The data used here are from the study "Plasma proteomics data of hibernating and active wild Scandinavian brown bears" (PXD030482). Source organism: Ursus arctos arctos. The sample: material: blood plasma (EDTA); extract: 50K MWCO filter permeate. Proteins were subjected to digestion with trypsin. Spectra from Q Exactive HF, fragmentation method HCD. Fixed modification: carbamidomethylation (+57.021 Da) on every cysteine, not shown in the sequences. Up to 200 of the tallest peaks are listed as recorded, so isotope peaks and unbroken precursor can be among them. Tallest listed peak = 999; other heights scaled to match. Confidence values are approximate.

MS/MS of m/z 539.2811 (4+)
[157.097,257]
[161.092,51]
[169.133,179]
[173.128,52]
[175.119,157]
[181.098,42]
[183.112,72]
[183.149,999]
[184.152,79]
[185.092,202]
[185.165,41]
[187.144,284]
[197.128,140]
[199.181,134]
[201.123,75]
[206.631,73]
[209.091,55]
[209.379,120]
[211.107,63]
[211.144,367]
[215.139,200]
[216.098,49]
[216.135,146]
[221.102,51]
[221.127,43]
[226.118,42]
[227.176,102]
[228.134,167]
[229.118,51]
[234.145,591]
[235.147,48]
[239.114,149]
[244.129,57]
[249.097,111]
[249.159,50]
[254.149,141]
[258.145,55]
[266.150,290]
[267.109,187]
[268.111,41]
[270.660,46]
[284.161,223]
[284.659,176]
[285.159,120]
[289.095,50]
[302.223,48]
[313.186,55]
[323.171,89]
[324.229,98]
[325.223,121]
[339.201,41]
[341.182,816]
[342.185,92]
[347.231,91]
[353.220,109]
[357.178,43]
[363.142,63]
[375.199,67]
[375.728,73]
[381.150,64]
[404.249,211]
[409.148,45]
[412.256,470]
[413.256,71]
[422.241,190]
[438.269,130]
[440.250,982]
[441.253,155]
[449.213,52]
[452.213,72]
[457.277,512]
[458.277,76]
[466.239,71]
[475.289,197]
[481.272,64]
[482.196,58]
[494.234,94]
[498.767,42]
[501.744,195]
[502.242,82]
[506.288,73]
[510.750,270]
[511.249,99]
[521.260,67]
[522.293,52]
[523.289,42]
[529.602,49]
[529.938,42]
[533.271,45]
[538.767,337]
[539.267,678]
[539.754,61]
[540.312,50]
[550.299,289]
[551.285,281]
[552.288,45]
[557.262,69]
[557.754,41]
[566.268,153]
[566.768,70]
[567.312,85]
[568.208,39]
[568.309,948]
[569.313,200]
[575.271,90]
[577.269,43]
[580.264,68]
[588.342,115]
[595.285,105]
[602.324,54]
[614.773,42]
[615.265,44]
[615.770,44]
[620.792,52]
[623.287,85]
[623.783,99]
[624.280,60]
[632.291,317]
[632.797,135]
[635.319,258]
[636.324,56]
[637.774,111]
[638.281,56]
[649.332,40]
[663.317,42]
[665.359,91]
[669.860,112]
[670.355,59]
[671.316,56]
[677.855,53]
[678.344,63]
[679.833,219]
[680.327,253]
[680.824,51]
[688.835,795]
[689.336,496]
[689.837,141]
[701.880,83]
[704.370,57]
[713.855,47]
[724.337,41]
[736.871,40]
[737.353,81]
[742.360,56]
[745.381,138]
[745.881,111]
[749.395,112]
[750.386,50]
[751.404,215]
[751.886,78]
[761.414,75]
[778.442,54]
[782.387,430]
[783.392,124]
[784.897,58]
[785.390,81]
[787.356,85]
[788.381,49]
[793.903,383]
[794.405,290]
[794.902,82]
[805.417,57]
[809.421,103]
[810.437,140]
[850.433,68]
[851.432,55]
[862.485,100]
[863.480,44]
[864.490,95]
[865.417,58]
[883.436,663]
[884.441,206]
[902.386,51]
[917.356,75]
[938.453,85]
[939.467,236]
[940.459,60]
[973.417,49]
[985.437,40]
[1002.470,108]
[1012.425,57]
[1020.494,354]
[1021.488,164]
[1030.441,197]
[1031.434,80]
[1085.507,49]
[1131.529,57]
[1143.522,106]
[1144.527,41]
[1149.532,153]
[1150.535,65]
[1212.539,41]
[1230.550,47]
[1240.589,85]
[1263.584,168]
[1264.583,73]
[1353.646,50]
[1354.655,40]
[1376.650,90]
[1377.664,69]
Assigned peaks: 234.145 = y2 +SK, 347.231 = y3 +L, 404.249 = y4 +G, 475.289 = y5 +A, 635.319 = y6 +C, 782.387 = y7 +F, 883.436 = y8 +T, 1020.494 = y9 +H, 510.750 = y9^2+, 1149.532 = y10 +E, 575.271 = y10^2+, 1263.584 = y11 +N, 632.291 = y11^2+, 688.835 = y12^2+ +L, 745.381 = y13^2+ +I, 793.903 = y14^2+ +P, 529.602 = y14^3+, 185.092 = b2 +SP, 284.161 = b3 +V, 341.182 = b4 +G, 440.250 = b5 +V, 568.309 = b6 +Q, 665.359 = b7 +P, 778.442 = b8 +I, 216.135 = y2-H2O, 457.277 = y5-H2O, 865.417 = y8-H2O, 501.744 = y9-H2O^2+, 1131.529 = y10-H2O, 566.268 = y10-H2O^2+, 623.287 = y11-H2O^2+, 623.783 = y11-NH3^2+, 679.833 = y12-H2O^2+, 680.327 = y12-NH3^2+, 736.871 = y13-NH3^2+, 784.897 = y14-H2O^2+, 785.390 = y14-NH3^2+, 266.150 = b3-H2O, 323.171 = b4-H2O, 422.241 = b5-H2O, 550.299 = b6-H2O, 551.285 = b6-NH3, 761.414 = b8-NH3, 677.855 = b13-H2O^2+, 751.886 = b14-NH3^2+, 157.097 = a2, 313.186 = a4, 412.256 = a5, 540.312 = a6, 169.133 = internal PV-CO, 173.128 = internal LS-CO, 183.112 = internal LS-H2O, 183.149 = internal PI-CO, 197.128 = internal PV, 199.181 = internal IL-CO, 201.123 = internal LS, 211.144 = internal PI, 221.102 = internal HT-H2O, 226.118 = internal QP, 227.176 = internal IL, 228.134 = internal VQ, 239.114 = internal HT, 249.097 = internal EH-H2O, 254.149 = internal PVG, 258.145 = internal GLS, 267.109 = internal EH, 289.095 = internal CAG, 324.229 = internal PIL, 339.201 = internal QPI, 353.220 = internal PVGV, 357.178 = internal LNE, 363.142 = internal NEH-H2O, 381.150 = internal NEH, 438.269 = internal VQPI, 482.196 = internal NEHT, 494.234 = internal LNEH, 567.312 = internal PILNE, 704.370 = internal PILNEH, 184.152 = internal PI-CO isotope, 235.147 = y2 isotope, 268.111 = internal EH isotope, 342.185 = b4 isotope, 413.256 = a5 isotope, 441.253 = b5 isotope, 458.277 = y5-H2O isotope, 502.242 = y9-H2O^2+ isotope, 511.249 = y9^2+ isotope, 529.938 = y14^3+ isotope, 552.288 = b6-NH3 isotope, 566.768 = y10-H2O^2+ isotope, 569.313 = b6 isotope, 624.280 = y11-NH3^2+ isotope, 632.797 = y11^2+ isotope, 636.324 = y6 isotope, 680.824 = y12-NH3^2+ isotope, 689.336 = y12^2+ isotope, 689.837 = y12^2+ 2nd isotope, 745.881 = y13^2+ isotope, 783.392 = y7 isotope, 794.405 = y14^2+ isotope, 794.902 = y14^2+ 2nd isotope, 884.441 = y8 isotope, 1021.488 = y9 isotope, 1150.535 = y10 isotope, 1264.583 = y11 isotope
Rank 1: SPVGVQPILNEHTFCAGLSK
Chance of being right: 98%
Mass error: +0.6 ppm | Intensity explained: 71% | Backbone bonds with an ion: 17 of 19 | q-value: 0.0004 | Precursor neutral mass: 2153.095 Da | Order not shown by the fragments: S1-P2, S19-K20